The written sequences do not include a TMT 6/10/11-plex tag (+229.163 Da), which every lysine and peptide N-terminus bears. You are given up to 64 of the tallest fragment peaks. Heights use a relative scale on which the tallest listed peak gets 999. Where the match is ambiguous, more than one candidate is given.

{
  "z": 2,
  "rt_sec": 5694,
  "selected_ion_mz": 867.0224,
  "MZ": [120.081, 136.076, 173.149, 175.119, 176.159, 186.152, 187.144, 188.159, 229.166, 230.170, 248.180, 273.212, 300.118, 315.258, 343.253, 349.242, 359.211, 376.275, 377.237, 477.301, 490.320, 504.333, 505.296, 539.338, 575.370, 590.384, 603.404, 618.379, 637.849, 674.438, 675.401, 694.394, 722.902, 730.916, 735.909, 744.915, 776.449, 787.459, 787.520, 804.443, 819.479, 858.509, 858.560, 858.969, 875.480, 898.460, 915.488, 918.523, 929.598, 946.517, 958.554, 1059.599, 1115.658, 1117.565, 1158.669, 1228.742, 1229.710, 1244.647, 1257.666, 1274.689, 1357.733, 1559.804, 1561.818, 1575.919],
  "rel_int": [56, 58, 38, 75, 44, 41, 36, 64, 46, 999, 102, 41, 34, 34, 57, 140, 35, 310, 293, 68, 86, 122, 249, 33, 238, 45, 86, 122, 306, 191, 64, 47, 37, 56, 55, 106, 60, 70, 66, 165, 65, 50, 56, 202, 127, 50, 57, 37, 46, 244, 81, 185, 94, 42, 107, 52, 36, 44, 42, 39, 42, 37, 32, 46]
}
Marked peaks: 230.170 = cleaved tag; 376.275 = y1; 377.237 = b1; 505.296 = b2; 946.517 = b7; 575.370 = y3; 674.438 = y4; 1059.599 = b8; 804.443 = b5; 349.242 = a1; 875.480 = b6; 618.379 = b3; 504.333 = y2; 1158.669 = b9; 1115.658 = y9; 477.301 = a2; 787.520 = y5; 675.401 = b4; 776.449 = a5; 120.081 = imm F; 858.560 = y6; 1228.742 = y10; 858.509 = prec-NH3++; 929.598 = y7; 590.384 = a3; 918.523 = a7; 1229.710 = b10
Best match: FQLGEAAIVAQK
Confidence: 99%
Also possible: none close
Modified residues: only the fixed ones
Theoretical neutral mass: 1732.0289 Da
Explained intensity: 64%
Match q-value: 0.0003
Order not shown by the fragments: none

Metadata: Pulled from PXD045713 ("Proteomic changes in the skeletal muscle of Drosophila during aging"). Taxon: Drosophila melanogaster. Protein digestion was performed with trypsin. Instrument and fragmentation method: Orbitrap Fusion, HCD.